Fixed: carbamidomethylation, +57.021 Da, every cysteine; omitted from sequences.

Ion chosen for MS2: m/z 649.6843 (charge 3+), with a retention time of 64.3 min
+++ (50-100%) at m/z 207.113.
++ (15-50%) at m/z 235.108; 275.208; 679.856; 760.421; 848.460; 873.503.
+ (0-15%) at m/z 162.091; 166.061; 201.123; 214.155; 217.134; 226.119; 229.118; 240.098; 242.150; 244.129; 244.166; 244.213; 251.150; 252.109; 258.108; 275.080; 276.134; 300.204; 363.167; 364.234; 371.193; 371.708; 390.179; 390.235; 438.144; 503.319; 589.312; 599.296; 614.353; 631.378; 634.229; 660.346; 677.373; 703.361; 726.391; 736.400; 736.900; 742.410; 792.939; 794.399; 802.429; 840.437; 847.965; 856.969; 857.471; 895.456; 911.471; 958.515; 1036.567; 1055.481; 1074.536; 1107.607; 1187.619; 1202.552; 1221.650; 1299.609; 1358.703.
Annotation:
201.123,internal-ID-CO
207.113,a2
214.155,internal-QI-CO
229.118,internal-ID
235.108,b2
240.098,internal-EQ-H2O
242.150,internal-QI
244.129,internal-DK
251.150,internal-LH
252.109,internal-HN
258.108,internal-EQ
275.208,y2
276.134,internal-FQ
363.167,b3
364.234,internal-ILH
371.193,internal-LEQ
371.708,y6-H2O++
390.235,y3
503.319,y4
614.353,y5-NH3
631.378,y5
679.856,y11++
726.391,b6
736.400,y12++
736.900,y12++ M+1
742.410,y6-H2O
760.421,y6
792.939,y13++
840.437,b7
847.965,y14-H2O++
848.460,y14-NH3++
856.969,y14++
857.471,y14++ M+1
873.503,y7
911.471,b8
1036.567,y8
1074.536,b9
1107.607,y9
1187.619,b10
1221.650,y10
1358.703,y11
Top hit: SFQILHNAYLEQIDKK (prob. 0.99)
PTMs: none
Chemical formula: C89H139N23O26
Bonds covered: 13 of 15
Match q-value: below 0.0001
From protein: UTP--glucose-1-phosphate uridylyltransferase (EHI_000440, C4LZ95)
Position in protein: 32-47
Species: Entamoeba histolytica
Order not shown by the fragments: S1-F2
Likely also present: CGGYVNPFCTFEEGGKK (3+, m/z 650.62): b3 275.080, b4 438.144, y7 794.399, y8 895.456, y9 1055.481, y10 1202.552, y11 1299.609

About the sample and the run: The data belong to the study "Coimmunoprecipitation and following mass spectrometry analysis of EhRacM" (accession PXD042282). In terms of species, the sample is from Entamoeba histolytica HM-1:IMSS. Recorded for this sample: strain: HM-1:IMSS; material: trophozoites; genotype: HA-EhRacM overexpression; treatment: DSP crosslinking; medium: BIS medium; extract: anti-HA co-immunoprecipitation eluate. The proteins had been digested by trypsin. Acquired on Orbitrap Fusion Lumos.